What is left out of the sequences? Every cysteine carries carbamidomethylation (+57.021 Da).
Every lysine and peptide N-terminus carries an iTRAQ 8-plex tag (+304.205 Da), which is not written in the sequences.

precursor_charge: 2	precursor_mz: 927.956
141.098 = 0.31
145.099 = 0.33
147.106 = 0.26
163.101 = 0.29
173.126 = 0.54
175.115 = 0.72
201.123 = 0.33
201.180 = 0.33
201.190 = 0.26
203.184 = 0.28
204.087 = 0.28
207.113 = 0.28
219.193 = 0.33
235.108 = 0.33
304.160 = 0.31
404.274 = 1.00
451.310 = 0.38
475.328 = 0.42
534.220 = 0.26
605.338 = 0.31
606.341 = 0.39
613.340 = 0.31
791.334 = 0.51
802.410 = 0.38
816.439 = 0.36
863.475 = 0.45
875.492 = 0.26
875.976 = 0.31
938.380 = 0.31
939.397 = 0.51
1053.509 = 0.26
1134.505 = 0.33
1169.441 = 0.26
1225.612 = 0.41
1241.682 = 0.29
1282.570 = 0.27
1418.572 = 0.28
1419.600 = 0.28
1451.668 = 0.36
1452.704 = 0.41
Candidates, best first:
  VAVFGCDGDQLVDR [weak, 60%]
Measured neutral mass: 1853.897 Da
Fragment annotation:
141.098 = 0.31 [?]
145.099 = 0.33 [?]
147.106 = 0.26 [?]
163.101 = 0.29 [?]
173.126 = 0.54 [?]
175.115 = 0.72 [?]
201.123 = 0.33 [?]
201.180 = 0.33 [?]
201.190 = 0.26 [?]
203.184 = 0.28 [?]
204.087 = 0.28 [?]
207.113 = 0.28 [?]
219.193 = 0.33 [?]
235.108 = 0.33 [?]
304.160 = 0.31 [?]
404.274 = 1.00 [b1]
451.310 = 0.38 [?]
475.328 = 0.42 [?]
534.220 = 0.26 [?]
605.338 = 0.31 [?]
606.341 = 0.39 [?]
613.340 = 0.31 [y5-NH3]
791.334 = 0.51 [?]
802.410 = 0.38 [y7]
816.439 = 0.36 [?]
863.475 = 0.45 [?]
875.492 = 0.26 [?]
875.976 = 0.31 [?]
938.380 = 0.31 [?]
939.397 = 0.51 [?]
1053.509 = 0.26 [?]
1134.505 = 0.33 [y10]
1169.441 = 0.26 [?]
1225.612 = 0.41 [?]
1241.682 = 0.29 [?]
1282.570 = 0.27 [?]
1418.572 = 0.28 [?]
1419.600 = 0.28 [?]
1451.668 = 0.36 [y13]
1452.704 = 0.41 [?]

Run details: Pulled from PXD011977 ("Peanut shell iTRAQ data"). The origin of the sample is Arachis hypogaea. Recorded for this sample: run type: fraction series; material: shell; extract: high-pH reversed-phase peptide fraction; itraq channels: mixed treatment conditions. Digestion enzyme: trypsin. Instrument for these spectra: TripleTOF 5600.